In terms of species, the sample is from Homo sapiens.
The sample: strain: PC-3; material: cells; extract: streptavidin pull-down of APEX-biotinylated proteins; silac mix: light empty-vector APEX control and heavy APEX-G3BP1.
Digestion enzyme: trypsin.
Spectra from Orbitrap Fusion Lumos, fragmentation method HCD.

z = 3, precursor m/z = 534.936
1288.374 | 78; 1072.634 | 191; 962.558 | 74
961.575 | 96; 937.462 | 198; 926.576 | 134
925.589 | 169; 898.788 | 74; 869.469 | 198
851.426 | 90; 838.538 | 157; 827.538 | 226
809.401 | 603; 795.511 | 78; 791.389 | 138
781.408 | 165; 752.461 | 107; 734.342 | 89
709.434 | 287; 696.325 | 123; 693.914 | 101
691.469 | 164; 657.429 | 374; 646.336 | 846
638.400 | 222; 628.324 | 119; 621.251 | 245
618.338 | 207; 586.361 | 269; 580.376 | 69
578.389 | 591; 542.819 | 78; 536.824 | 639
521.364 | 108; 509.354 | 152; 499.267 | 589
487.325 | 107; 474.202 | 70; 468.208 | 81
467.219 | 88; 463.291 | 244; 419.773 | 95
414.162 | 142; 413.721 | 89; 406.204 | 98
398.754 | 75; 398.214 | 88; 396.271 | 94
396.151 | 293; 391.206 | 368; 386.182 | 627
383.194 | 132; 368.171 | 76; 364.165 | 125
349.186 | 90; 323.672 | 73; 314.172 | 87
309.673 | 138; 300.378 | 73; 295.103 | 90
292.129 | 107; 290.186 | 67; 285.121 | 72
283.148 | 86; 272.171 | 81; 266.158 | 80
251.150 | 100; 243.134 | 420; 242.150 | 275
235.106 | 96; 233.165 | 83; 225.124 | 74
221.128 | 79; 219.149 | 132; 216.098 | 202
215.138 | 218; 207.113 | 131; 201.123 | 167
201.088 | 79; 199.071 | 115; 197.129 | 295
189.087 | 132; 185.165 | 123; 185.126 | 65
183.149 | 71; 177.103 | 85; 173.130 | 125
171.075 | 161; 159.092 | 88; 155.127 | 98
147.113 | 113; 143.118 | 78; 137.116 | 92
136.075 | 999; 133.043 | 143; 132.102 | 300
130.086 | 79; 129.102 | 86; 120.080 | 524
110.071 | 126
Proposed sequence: SQFEELC[Carbamidomethyl]AELLQK[Label:13C(6)15N(2)]
Confidence in the match: high, 90%
Modified residues: carbamidomethylation on C7 and a heavy SILAC label on K13; Calculated mass: 1601.7851 Da; Bond coverage: 8 of 12; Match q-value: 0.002; Residues the ladder does not order: S1-Q2, F3-E5, L11-Q12
Interpreted peaks:
120.080  F immonium
133.043  C(cam) immonium
137.116  y1-H2O
155.127  y1
199.071  b2-NH3
216.098  b2
266.158  y2-NH3
396.271  y3
474.202  b4-H2O
509.354  y4
621.251  b5
638.400  y5
709.434  y6
734.342  b6
869.469  y7